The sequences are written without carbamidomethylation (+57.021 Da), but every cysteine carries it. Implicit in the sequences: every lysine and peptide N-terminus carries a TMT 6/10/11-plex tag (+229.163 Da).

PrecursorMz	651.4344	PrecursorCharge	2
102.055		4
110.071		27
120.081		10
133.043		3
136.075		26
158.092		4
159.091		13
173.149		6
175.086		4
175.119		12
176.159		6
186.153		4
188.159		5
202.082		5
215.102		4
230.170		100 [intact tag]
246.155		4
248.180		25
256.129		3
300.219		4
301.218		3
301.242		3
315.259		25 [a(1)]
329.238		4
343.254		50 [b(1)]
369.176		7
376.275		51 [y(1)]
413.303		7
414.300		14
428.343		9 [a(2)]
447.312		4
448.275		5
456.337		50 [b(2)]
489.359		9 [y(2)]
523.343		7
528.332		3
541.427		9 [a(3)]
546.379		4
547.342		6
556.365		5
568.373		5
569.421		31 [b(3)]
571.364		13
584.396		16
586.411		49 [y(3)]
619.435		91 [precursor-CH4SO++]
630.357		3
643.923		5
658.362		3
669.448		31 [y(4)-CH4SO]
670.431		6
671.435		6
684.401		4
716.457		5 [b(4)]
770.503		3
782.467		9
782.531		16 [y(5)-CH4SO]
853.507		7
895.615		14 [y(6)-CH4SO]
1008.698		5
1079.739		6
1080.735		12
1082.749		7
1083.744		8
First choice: LLLM[+15.9949]PLK - 99%
Molecular formula: C56[13C]8H114N10[15N]2O13S; Bonds covered: 6 of 6; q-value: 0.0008; From protein: Electrogenic sodium bicarbonate cotransporter 1 (Slc4a4, O88343); Neutral mass: 1300.854 Da; Stretches of unproven order: none

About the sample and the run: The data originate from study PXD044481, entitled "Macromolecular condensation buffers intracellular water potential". Organism(s): Mus musculus. Recorded for this sample: material: primary lung fibroblasts; tmt channels: control, hypoosmotic, hyperosmotic, low temperature, high temperature (duplicates) mixed in one run. The digesting enzyme was trypsin. Spectra from Q Exactive, fragmentation method HCD.